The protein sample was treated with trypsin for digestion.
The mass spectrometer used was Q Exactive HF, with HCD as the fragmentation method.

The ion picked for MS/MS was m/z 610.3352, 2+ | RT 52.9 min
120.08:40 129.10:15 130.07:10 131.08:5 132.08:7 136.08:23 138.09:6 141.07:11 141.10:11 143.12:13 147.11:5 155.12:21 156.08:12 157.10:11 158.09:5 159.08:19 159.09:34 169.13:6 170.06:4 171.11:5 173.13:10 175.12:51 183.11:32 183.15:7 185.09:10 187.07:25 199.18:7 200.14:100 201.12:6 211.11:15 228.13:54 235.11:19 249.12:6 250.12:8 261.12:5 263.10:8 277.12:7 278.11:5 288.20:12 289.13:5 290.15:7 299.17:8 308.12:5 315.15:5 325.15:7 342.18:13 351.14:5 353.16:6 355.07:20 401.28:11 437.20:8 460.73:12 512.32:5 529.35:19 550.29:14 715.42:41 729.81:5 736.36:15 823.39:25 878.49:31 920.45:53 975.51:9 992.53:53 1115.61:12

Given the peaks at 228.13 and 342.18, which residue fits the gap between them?
The gap is 114.05, which matches asparagine (N), residue mass 114.04.

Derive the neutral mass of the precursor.
Computed: 1218.656 Da. Method: (m/z − 1.00728) × 2.

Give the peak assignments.
- y1, 175.12
- y2, 288.20
- y3, 401.28
- y4, 529.35
- y5, 715.42
- y6, 878.49
- y7, 992.53
- b2, 228.13
- b3, 342.18
- y1-NH3, 158.09
- y4-NH3, 512.32
- y7-NH3, 975.51
- b2-NH3, 211.11
- b3-NH3, 325.15
- a2, 200.14
- NY-CO internal, 250.12
- NY internal, 278.11
- WQ internal, 315.15
- Y immonium, 136.08
- W immonium, 159.09

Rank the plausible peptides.
NLNYWQLLR
How sure: very strong, 99%

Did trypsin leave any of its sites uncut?
No, none.

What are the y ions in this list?
y1, y2, y3, y4, y5, y6 and y7.

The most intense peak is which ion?
m/z 200.14 is assigned as a2, that is, the first 2 residues (NL), charge 1+, minus CO.

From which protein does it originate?
Peroxisomal carnitine O-octanoyltransferase (Crot, Q9DC50), residues 132 to 140.